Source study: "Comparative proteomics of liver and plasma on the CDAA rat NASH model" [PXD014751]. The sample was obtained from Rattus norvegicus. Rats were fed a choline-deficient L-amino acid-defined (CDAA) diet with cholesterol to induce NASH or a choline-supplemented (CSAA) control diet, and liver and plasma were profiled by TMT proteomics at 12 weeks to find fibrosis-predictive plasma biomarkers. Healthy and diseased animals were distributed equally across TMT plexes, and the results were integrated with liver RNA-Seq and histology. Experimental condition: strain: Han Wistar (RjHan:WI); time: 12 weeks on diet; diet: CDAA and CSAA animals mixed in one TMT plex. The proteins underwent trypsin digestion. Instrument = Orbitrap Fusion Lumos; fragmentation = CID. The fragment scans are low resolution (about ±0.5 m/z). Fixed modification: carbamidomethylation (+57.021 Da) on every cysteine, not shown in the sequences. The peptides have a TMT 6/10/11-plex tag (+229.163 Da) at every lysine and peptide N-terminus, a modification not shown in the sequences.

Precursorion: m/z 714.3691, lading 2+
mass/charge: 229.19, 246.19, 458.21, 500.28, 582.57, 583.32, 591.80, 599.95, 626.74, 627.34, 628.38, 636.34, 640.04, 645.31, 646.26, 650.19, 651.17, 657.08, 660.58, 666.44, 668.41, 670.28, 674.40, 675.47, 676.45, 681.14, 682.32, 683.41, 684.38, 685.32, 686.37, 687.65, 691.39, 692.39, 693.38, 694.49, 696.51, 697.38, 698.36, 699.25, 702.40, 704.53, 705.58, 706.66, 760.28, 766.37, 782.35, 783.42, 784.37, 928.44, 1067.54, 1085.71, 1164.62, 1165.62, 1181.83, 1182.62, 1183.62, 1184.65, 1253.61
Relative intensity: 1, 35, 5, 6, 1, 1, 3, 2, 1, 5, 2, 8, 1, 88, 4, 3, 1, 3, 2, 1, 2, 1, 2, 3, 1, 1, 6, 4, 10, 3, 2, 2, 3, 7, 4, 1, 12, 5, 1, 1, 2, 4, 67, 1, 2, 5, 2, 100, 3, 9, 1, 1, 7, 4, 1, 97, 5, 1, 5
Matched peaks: 246.19 y2, 500.28 b2, 591.80 b8 2+, 627.34 y5-H2O, 645.31 y5, 646.26 y5 isotope, 668.41 b4, 705.58 parent-H2O 2+, 766.37 b5-NH3, 783.42 b5, 784.37 b5 isotope, 928.44 y8, 1164.62 b8-H2O, 1182.62 b8, 1183.62 b8 isotope, 1253.61 b9
Call: NRPADHFDAR [99%]
PTMs: only the fixed ones
Monoisotopic mass: 1426.7268 Da
Explained intensity: 78%
Bonds covered: 5 of 9
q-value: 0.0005
Protein match: Acireductone dioxygenase (Adi1, Q562C9)
Location: 159-168
Species: Rattus norvegicus
Cleavage: one end was not made by the enzyme
Order not shown by the fragments: N1-R2, P3-A4, H6-D8